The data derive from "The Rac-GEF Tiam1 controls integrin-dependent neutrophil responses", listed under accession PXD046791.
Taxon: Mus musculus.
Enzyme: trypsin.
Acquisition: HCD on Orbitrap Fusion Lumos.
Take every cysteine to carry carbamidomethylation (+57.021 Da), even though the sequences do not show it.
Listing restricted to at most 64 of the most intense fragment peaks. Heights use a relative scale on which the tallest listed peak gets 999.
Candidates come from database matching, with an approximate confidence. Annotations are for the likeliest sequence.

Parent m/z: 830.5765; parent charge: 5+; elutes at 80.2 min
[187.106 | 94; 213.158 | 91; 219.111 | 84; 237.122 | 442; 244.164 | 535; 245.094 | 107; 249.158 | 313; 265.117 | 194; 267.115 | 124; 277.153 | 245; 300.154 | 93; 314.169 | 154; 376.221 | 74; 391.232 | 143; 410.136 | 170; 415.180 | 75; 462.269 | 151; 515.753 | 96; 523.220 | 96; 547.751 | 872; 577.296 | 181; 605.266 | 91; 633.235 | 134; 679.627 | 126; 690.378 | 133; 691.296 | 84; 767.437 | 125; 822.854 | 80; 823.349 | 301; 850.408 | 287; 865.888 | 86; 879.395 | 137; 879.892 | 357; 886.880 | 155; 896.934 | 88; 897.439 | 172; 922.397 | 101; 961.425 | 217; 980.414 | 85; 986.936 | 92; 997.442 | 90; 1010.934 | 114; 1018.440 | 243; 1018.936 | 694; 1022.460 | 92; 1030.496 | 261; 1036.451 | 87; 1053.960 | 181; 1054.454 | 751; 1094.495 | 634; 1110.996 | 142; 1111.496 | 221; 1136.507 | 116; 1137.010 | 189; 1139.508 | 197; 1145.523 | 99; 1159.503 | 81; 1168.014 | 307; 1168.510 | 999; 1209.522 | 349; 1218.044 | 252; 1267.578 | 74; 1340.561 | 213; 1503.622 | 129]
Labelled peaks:
244.164 → y_2 +PK
391.232 → y_3 +F
462.269 → y_4 +A
577.296 → y_5 +D
690.378 → y_6 +L
850.408 → y_7 +C
997.442 → y_8 +M(+15.99)
1094.495 → y_9 +P
547.751 → y_9 2+
1209.522 → y_10 +D
605.266 → y_10 2+
1340.561 → y_11 +M
1503.622 → y_12 +Y
265.117 → b_2 +TY
822.854 → b_14 2+
879.395 → b_15 2+ +L
1018.440 → b_17 2+ +YD
1053.960 → b_18 2+ +A
1168.014 → b_20 2+ +LD
980.414 → y_8-NH3
1030.496 → y_9-CH4SO
515.753 → y_9-CH4SO 2+
1145.523 → y_10-CH4SO
1159.503 → b_20-NH3 2+
237.122 → a_2
213.158 → int(VL)
219.111 → int(AF)
245.094 → int(PM(+15.99))
249.158 → int(YL-CO)
277.153 → int(YL)
300.154 → int(DAL)
314.169 → int(DVV)
376.221 → int(VLY)
410.136 → int(DFM(+15.99))
415.180 → int(DALD)
523.220 → int(DFM(+15.99)L)
633.235 → int(PM(+15.99)CLD)
Best hit: TYLNGDHVTHPDFM(+15.99)LYDALDVVLYMDPM(+15.99)CLDAFPK
Confidence in the match: very high, 98%
Mods: oxidation on M14 and oxidation on M28
Molecular formula: C187H274N42O57S4
Theoretical neutral mass: 4147.8716 Da
Precursor mass error: -6.1 ppm
Share of listed intensity explained: 56%
Backbone bonds with an ion: 17 of 34
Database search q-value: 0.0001
Source protein: Glutathione S-transferase class-mu 26 kDa isozyme (P08515)
Location: 141-175
Protein's organism: Schistosoma japonicum